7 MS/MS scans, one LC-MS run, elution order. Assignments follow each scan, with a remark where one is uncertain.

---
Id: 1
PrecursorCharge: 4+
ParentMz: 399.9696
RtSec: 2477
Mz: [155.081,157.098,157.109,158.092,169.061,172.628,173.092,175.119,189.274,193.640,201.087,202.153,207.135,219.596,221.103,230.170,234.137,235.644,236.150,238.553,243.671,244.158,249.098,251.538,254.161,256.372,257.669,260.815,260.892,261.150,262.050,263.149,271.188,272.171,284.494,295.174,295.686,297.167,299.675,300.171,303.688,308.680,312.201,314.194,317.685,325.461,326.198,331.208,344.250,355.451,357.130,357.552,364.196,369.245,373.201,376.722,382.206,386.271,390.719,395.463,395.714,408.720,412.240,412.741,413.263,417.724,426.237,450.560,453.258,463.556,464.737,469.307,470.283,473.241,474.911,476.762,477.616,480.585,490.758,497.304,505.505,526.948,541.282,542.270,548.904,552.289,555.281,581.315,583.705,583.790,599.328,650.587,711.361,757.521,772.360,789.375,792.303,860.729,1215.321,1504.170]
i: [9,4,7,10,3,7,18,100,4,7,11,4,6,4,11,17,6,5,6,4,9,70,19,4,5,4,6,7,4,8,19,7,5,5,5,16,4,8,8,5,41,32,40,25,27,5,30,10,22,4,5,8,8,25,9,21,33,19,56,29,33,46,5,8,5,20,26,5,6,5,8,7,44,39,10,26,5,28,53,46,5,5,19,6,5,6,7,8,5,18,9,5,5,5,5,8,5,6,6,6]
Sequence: [TMT6plex]-RQHEAEEGVRR with an M+1 precursor (prob. 99%)
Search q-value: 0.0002 | Protein match: Plectin (PLEC, Q15149) | Organism: Homo sapiens
Ion assignments: 175.12 -> y1, 244.16 -> y4^2, 308.68 -> y5^2, 373.20 -> y6^2, 408.72 -> y7^2, 473.24 -> y8^2, 386.27 -> b1, 193.64 -> b1^2, 257.67 -> b2^2, 326.20 -> b3^2, 390.72 -> b4^2, 260.82 -> b4^3, 426.24 -> b5^2, 284.49 -> b5^3, 490.76 -> b6^2, 555.28 -> b7^2, 583.79 -> b8^2, 157.11 -> y1-18, 158.09 -> y1-17, 314.19 -> y2-17, 413.26 -> y3-17, 207.14 -> y3-17^2, 470.28 -> y4-17, 235.64 -> y4-17^2, 599.33 -> y5-17, 299.68 -> y5-18^2, 364.20 -> y6-18^2, 497.30 -> b2-17, 317.69 -> b3-17^2, 382.21 -> b4-17^2, 417.72 -> b5-17^2, 395.46 -> precursor-17^4, 157.10 -> internal GV, 173.09 -> internal EA-28, 201.09 -> internal EA, 230.17 -> intact tag, 261.15 -> b4^3 13C, 395.71 -> precursor-17^4 13C

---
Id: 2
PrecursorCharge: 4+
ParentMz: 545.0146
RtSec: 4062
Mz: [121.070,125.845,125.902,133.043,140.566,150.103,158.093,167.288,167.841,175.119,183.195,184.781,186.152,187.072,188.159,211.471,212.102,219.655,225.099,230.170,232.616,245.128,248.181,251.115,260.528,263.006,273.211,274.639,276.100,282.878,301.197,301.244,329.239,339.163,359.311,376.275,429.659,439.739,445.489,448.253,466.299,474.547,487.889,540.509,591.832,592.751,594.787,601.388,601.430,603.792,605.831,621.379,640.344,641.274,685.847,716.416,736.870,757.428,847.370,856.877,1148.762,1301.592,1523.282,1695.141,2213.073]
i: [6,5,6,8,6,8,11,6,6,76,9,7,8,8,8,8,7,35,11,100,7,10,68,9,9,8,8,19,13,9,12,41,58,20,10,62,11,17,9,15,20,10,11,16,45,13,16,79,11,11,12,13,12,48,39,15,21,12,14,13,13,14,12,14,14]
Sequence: [TMT6plex]-VHSGERPFAC[Carbamidomethyl]EEC[Carbamidomethyl]GRR with an M+1 precursor (prob. 99%)
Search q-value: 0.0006 | Protein match: DNA-binding protein REPIN1 (REPIN1, Q9BWE0) | Organism: Homo sapiens
Ion assignments: 175.12 -> y1, 274.64 -> y4^2, 339.16 -> y5^2, 592.75 -> y9^2, 641.27 -> y10^2, 329.24 -> b1, 466.30 -> b2, 448.25 -> b6^2, 605.83 -> b9^2, 685.85 -> b10^2, 158.09 -> y1-17, 847.37 -> y14-17^2, 439.74 -> b6-17^2, 301.24 -> a1, 540.51 -> precursor-17^4, 133.04 -> C(cam) immonium, 230.17 -> intact tag

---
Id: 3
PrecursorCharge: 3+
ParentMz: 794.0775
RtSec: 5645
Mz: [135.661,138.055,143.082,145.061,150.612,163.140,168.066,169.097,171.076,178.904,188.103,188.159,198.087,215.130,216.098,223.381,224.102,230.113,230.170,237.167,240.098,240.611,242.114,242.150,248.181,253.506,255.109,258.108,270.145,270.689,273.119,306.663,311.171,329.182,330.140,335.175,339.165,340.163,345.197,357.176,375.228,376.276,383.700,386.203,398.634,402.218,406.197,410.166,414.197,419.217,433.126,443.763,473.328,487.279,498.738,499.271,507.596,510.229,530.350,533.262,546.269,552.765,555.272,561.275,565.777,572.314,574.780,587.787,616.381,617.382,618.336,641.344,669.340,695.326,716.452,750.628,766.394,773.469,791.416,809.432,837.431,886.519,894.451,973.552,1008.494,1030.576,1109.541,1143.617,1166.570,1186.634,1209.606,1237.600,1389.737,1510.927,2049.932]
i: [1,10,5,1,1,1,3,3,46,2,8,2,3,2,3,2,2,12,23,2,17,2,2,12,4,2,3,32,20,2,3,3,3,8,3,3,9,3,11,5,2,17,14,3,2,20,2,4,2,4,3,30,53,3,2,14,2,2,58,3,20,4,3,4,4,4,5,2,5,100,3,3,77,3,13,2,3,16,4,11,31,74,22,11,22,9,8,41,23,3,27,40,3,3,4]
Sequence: [TMT6plex]-DGPP[Oxidation]GPAGNTGAP[Oxidation]GSP[Oxidation]GVSGPK[TMT6plex] (prob. 75%)
Ion assignments: 376.28 -> y1, 473.33 -> y2, 237.17 -> y2^2, 530.35 -> y3, 617.38 -> y4, 716.45 -> y5, 773.47 -> y6, 886.52 -> y7, 443.76 -> y7^2, 973.55 -> y8, 487.28 -> y8^2, 1030.58 -> y9, 1143.62 -> y10, 572.31 -> y10^2, 345.20 -> b1, 402.22 -> b2, 499.27 -> b3, 669.34 -> b5, 766.39 -> b6, 837.43 -> b7, 894.45 -> b8, 1008.49 -> b9, 1109.54 -> b10, 1166.57 -> b11, 1237.60 -> b12, 641.34 -> a5, 809.43 -> a7, 1209.61 -> a12, 143.08 -> internal P[Oxidation]G-28, 145.06 -> internal GS, 169.10 -> internal PA, 171.08 -> internal P[Oxidation]G, 188.10 -> internal NT-28, 198.09 -> internal NT-18, 216.10 -> internal NT, 230.11 -> internal TGA, 240.10 -> internal P[Oxidation]GS-18, 242.11 -> internal GAP[Oxidation], 255.11 -> internal GNT-18, 258.11 -> internal P[Oxidation]GS, 270.15 -> internal P[Oxidation]GV, 273.12 -> internal GNT, 330.14 -> internal GNTG, 339.17 -> internal P[Oxidation]GPA, 340.16 -> internal PAGN, 357.18 -> internal SP[Oxidation]GV, 414.20 -> internal P[Oxidation]GVSG, 510.23 -> internal P[Oxidation]GPAGN, 230.17 -> intact tag

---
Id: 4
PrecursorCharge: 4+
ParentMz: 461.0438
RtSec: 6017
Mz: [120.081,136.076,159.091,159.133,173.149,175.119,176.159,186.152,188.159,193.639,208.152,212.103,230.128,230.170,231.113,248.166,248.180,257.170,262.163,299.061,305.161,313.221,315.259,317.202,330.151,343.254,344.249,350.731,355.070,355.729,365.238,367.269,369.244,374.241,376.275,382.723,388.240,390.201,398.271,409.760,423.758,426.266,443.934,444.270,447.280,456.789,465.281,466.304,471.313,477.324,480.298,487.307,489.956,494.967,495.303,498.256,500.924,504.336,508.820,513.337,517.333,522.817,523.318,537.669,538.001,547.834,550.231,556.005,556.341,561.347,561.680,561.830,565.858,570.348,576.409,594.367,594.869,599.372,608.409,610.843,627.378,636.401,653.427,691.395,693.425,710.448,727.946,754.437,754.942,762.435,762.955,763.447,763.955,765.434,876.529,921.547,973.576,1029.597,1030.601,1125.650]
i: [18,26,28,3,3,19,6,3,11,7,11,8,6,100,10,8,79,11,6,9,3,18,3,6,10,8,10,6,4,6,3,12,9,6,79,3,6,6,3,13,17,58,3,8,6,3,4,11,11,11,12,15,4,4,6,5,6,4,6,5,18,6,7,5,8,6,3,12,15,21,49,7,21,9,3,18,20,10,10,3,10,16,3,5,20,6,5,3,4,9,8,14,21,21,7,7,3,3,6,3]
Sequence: [TMT6plex]-RGPLGPNWK[TMT6plex]K[TMT6plex] with an M+1 precursor (prob. 99%)
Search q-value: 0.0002 | Protein match: Phosphatidylinositol transfer protein beta isoform (PITPNB, P48739) | Organism: Homo sapiens
Ion assignments: 376.28 -> y1, 367.27 -> y2^2, 517.33 -> y4^2, 565.86 -> y5^2, 594.37 -> y6^2, 727.95 -> y9^2, 193.64 -> b1^2, 653.43 -> b4, 710.45 -> b5, 355.73 -> b5^2, 921.55 -> b7, 508.82 -> y4-17^2, 426.27 -> b2-17, 523.32 -> b3-17, 262.16 -> b3-17^2, 636.40 -> b4-17, 693.43 -> b5-17, 159.09 -> W immonium, 230.17 -> intact tag, 594.87 -> y6^2 13C

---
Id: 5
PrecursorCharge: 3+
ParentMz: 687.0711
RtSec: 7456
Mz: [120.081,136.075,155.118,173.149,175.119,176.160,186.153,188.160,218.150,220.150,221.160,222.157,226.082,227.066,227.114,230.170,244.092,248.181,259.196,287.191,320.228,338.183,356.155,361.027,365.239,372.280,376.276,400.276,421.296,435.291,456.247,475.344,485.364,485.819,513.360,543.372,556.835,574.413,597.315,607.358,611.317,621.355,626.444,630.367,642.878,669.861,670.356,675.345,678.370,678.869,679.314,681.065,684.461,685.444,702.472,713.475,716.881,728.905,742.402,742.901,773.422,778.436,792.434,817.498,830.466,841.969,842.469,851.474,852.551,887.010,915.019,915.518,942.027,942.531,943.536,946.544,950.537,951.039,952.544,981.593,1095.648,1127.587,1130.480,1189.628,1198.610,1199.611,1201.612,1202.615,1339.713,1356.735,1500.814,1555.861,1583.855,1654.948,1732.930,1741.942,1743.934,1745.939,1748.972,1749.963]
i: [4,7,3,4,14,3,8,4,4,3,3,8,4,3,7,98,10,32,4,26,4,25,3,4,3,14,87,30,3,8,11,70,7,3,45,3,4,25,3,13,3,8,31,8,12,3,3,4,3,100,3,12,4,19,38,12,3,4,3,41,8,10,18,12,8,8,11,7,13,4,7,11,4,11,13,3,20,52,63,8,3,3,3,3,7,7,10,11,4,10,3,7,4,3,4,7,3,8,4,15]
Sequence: [TMT6plex]-GLLLSRENEDQVVK[TMT6plex] with an M+1 precursor (prob. 99%)
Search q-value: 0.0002 | Protein match: 2-hydroxyacyl-CoA lyase 2 (ILVBL, A1L0T0) | Organism: Homo sapiens
Ion assignments: 376.28 -> y1, 475.34 -> y2, 574.41 -> y3, 702.47 -> y4, 817.50 -> y5, 946.54 -> y6, 1189.63 -> y8, 716.88 -> y10^2, 773.42 -> y11^2, 287.19 -> b1, 400.28 -> b2, 513.36 -> b3, 626.44 -> b4, 713.48 -> b5, 435.29 -> b6^2, 556.84 -> b8^2, 621.36 -> b9^2, 1356.74 -> b10, 678.87 -> b10^2, 742.90 -> b11^2, 1583.86 -> b12, 792.43 -> b12^2, 841.97 -> b13^2, 684.46 -> y4-18, 685.44 -> y4-17, 852.55 -> b6-17, 981.59 -> b7-17, 1339.71 -> b10-17, 669.86 -> b10-18^2, 670.36 -> b10-17^2, 259.20 -> a1, 372.28 -> a2, 485.36 -> a3, 1555.86 -> a12, 681.07 -> precursor-17^3, 226.08 -> internal EN-18, 244.09 -> internal EN, 230.17 -> intact tag, 842.47 -> b13^2 13C

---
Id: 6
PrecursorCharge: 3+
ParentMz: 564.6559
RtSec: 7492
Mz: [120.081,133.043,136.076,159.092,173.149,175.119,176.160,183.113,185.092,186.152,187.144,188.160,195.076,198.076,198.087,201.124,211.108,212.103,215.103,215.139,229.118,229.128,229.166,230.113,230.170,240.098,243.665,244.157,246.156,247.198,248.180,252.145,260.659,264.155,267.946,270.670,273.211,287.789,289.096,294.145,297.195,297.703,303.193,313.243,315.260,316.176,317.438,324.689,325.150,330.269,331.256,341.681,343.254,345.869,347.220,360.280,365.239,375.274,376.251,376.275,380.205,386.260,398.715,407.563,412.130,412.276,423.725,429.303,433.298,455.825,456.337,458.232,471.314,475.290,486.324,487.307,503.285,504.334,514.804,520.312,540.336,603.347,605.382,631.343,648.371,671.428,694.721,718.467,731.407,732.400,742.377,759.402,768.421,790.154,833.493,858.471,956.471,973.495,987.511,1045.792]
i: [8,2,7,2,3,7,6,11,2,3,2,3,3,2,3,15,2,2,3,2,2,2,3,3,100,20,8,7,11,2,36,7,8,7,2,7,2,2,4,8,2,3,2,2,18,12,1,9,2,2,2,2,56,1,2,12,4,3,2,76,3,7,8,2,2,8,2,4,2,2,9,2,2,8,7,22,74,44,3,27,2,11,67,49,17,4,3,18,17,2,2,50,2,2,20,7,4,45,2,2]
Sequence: [TMT6plex]-LC[Carbamidomethyl]QQVDITQK[TMT6plex] with an M+1 precursor (prob. 99%)
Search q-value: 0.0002 | Protein match: Mitofusin-1 (MFN1, Q8IWA4) | Organism: Homo sapiens
Ion assignments: 376.28 -> y1, 504.33 -> y2, 605.38 -> y3, 303.19 -> y3^2, 718.47 -> y4, 833.49 -> y5, 343.25 -> b1, 503.29 -> b2, 631.34 -> b3, 759.40 -> b4, 858.47 -> b5, 973.50 -> b6, 486.32 -> y2-18, 487.31 -> y2-17, 244.16 -> y2-17^2, 742.38 -> b4-17, 956.47 -> b6-17, 315.26 -> a1, 475.29 -> a2, 603.35 -> a3, 731.41 -> a4, 187.14 -> internal IT-28, 201.12 -> internal DI-28, 212.10 -> internal TQ-18, 215.10 -> internal VD, 215.14 -> internal IT, 229.12 -> internal DI, 230.11 -> internal TQ, 289.10 -> internal C[Carbamidomethyl]Q, 133.04 -> C(cam) immonium, 230.17 -> intact tag

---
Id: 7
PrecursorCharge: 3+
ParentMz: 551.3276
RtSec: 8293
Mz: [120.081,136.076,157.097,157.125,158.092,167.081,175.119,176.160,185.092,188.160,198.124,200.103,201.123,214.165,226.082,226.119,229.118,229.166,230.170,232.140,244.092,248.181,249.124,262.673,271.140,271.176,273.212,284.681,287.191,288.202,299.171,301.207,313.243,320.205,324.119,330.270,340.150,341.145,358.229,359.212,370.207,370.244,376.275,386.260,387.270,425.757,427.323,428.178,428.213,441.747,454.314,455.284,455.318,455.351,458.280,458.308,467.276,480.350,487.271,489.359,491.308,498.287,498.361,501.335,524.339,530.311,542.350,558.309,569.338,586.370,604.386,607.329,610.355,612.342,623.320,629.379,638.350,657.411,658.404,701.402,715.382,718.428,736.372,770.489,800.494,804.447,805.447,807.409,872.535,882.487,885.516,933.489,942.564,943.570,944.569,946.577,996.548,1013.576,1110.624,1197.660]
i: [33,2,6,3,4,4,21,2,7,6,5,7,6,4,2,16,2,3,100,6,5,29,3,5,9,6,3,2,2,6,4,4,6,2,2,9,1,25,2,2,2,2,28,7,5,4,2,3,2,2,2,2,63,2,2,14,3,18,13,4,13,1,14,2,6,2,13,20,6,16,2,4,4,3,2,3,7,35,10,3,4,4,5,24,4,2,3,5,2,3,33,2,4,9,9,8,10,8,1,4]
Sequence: K[TMT6plex]PSPQDIAQAVLR (prob. 99%)
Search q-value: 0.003 | Protein match: E3 ubiquitin-protein ligase RNF213 (RNF213, Q63HN8) | Organism: Homo sapiens
Ion assignments: 175.12 -> y1, 288.20 -> y2, 387.27 -> y3, 458.31 -> y4, 586.37 -> y5, 657.41 -> y6, 770.49 -> y7, 885.52 -> y8, 1013.58 -> y9, 1110.62 -> y10, 1197.66 -> y11, 455.32 -> b2, 542.35 -> b3, 320.21 -> b4^2, 882.49 -> b6, 441.75 -> b6^2, 498.29 -> b7^2, 158.09 -> y1-17, 271.18 -> y2-17, 370.24 -> y3-17, 569.34 -> y5-17, 996.55 -> y9-17, 524.34 -> b3-18, 262.67 -> b3-18^2, 330.27 -> a1, 427.32 -> a2, 271.14 -> internal AQA, 299.17 -> internal QAV, 341.15 -> internal PQD, 370.21 -> internal AQAV, 428.18 -> internal SPQD, 428.21 -> internal QDIA, 230.17 -> intact tag

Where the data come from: Source species: Homo sapiens. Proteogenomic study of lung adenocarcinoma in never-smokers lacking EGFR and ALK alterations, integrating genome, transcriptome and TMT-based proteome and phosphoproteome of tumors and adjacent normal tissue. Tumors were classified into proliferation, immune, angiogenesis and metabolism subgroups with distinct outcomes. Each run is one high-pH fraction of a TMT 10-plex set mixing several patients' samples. Sample conditions: material: lung tissue; clinical group: never-smoker lung adenocarcinoma without EGFR or ALK alteration; extract: tryptic peptides, high-pH reversed-phase fraction, global proteome; fraction: 4. The peptides come from proteins digested with trypsin. The spectra come from Q Exactive, and fragmentation was by HCD.